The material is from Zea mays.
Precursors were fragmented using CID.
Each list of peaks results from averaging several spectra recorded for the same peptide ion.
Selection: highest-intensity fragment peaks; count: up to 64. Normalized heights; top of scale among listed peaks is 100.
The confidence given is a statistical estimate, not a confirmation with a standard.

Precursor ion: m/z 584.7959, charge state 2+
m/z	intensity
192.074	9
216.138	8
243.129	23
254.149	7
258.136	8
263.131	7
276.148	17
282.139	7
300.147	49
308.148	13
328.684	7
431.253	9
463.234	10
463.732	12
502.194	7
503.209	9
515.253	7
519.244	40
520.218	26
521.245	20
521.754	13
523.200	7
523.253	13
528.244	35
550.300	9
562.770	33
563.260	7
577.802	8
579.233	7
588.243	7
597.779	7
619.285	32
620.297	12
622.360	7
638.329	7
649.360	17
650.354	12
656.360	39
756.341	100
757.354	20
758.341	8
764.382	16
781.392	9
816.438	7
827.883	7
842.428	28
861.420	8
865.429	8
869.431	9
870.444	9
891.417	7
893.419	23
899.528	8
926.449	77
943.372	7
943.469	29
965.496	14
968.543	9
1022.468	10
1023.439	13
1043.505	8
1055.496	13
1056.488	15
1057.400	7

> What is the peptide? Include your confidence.
- LEGIHVDEEK, probability 0.99

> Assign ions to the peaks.
b2 (243.13) | y2-18 (258.14) | y2 (276.15) | b3-18 (282.14) | b3 (300.15) | y8(2+) (463.73) | y4-18 (502.19) | y9-18(2+) (519.24) | y4 (520.22) | y9(2+) (528.24) | b5 (550.30) | y5 (619.29) | y5 iso1 (620.30) | b6 (649.36) | b6 iso1 (650.35) | y6 (756.34) | y6 iso1 (757.35) | b7 (764.38) | a8 (865.43) | y7 (869.43) | y7 iso1 (870.44) | b8 (893.42) | y8 (926.45) | b9 (1022.47) | y9 (1055.50) | y9 iso1 (1056.49)

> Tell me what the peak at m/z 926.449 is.
What appears at m/z 926.449 is y8, namely the last 8 residues (GIHVDEEK), charge 1+.